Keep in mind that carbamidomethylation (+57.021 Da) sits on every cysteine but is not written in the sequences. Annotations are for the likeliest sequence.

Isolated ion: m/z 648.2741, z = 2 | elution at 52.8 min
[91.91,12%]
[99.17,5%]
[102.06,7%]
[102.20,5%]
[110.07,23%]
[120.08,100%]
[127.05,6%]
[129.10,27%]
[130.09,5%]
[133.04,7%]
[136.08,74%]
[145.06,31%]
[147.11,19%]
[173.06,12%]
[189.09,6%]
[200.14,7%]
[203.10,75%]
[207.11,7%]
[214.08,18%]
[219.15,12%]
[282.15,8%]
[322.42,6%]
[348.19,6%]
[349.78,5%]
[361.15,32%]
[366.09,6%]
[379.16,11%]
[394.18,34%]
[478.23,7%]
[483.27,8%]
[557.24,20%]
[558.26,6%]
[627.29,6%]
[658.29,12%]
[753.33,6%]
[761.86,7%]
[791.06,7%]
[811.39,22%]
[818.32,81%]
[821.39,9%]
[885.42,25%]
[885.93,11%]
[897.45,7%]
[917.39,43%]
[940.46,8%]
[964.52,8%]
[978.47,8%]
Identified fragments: y1 +K (147.11); y3 +CS (394.18); y4 +Y (557.24); y5 +T (658.29); y6 +C (818.32); y7 +V (917.39); b1 +(carb)-T (145.06); b3 +SF (379.16); b4 +V (478.23); y1-H2O (129.10); y1-NH3 (130.09); b2-H2O (214.08); b3-H2O (361.15); imm. F (120.08); imm. C(cam) (133.04); imm. Y (136.08)
Suggested sequence: (carb)-TSFVCTYCSK [high, 99%]
Chemical formula: C54H82N14O19S2; Precursor mass error: +1.1 ppm; Bond coverage: 7 of 9; Taxon: Homo sapiens; Precursor neutral mass: 1294.534 Da; Residues whose order the peaks leave open: S2-F3, C8-S9

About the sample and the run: Sampled organism(s): Homo sapiens. Conditions of this sample: strain: U2OS; extract: His10-SUMO-2 conjugate purification (denaturing). The enzyme used for digestion was trypsin. Fragmentation: HCD.